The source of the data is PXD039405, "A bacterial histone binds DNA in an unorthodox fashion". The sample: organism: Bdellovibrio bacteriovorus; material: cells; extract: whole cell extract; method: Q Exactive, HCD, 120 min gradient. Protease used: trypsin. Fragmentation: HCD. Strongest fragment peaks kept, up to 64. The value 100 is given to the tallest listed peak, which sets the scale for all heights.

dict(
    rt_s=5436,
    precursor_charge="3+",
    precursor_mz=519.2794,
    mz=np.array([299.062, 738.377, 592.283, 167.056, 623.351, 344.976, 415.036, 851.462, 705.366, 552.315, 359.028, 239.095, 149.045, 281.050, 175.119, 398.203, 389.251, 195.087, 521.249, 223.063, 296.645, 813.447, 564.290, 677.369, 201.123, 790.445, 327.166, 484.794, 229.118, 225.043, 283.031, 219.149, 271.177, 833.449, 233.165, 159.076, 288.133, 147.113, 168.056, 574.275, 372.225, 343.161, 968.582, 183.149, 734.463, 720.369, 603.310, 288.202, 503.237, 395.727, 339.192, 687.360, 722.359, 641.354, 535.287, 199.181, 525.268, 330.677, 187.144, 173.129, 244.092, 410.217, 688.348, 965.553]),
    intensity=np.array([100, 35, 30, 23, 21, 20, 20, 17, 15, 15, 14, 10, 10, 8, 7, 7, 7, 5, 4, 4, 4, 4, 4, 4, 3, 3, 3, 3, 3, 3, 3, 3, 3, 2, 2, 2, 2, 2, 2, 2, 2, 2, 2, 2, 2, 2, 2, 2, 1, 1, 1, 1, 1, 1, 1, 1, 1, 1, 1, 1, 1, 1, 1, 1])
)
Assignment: GHPTQALLDAYTLR
Certainty: good
Close rivals: GHPTQALLDAYTIR [speculative]
The sequence fits with Ile and with Leu.
Modified residues: none; Monoisotopic mass: 1554.8154 Da; Mass error: +0.6 ppm; Cleavages seen: 10 of 13; Precursor neutral mass: 1554.816 Da
Fragment matches (best match):
- 738.377: y6
- 592.283: b6
- 623.351: y5
- 851.462: y7
- 705.366: b7
- 552.315: y4
- 175.119: y1
- 398.203: PTQA internal
- 389.251: y3
- 195.087: b2
- 521.249: b5
- 296.645: b6²⁺
- 564.290: a6
- 677.369: a7
- 327.166: PTQ internal
- 271.177: y2-NH3
- 833.449: y7-H2O
- 288.133: b6-NH3²⁺
- 574.275: b6-H2O
- 372.225: y3-NH3
- 720.369: y6-H2O
- 288.202: y2
- 503.237: b5-H2O
- 687.360: b7-H2O
- 535.287: y4-NH3